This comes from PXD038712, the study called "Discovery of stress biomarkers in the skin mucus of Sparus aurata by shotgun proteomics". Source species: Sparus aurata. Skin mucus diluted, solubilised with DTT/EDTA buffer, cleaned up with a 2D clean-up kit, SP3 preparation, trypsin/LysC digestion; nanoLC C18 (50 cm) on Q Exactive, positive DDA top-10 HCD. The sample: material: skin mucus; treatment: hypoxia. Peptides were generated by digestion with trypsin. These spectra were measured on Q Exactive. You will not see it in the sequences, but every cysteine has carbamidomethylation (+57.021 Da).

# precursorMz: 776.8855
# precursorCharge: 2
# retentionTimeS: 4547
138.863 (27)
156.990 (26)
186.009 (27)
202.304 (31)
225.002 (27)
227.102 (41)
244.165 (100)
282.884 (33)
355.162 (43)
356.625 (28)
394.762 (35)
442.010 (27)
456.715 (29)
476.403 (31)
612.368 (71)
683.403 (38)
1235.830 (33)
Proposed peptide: EAEPEQWAPASLPK - tentative, 60%; or anything else - tentative, 40%
Measured neutral mass: 1551.756 Da
Peaks accounted for: y2 = 244.165; int PEQ = 355.162; y6 = 612.368; y7 = 683.403